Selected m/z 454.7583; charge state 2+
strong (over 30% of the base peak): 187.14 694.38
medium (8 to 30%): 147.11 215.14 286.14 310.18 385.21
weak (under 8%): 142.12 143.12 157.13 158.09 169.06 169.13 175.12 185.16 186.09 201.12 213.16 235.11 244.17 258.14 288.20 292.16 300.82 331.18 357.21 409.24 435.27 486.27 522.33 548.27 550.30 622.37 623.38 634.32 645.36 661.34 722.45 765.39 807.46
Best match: TLGDIVYK
Estimated confidence: secure
Modifications: none; Formula: C42H69N9O13; Cleavages seen: 6 of 7; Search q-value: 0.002; From protein: Fatty acid-binding protein, liver (Fabp1, P02692); Residues: 114-121; Taxon: Rattus norvegicus
Explained peaks:
147.11 → y1
185.16 → internal-IV-CO
187.14 → a2
213.16 → internal-IV
215.14 → b2
244.17 → a3
286.14 → internal-LGD
292.16 → y2-H2O
310.18 → y2
385.21 → internal-GDIV
409.24 → y3
522.33 → y4
694.38 → y6
807.46 → y7

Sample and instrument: Source organism: Rattus norvegicus. Proteins were cut into peptides with trypsin. Spectra were acquired by HCD fragmentation; the instrument was Q Exactive.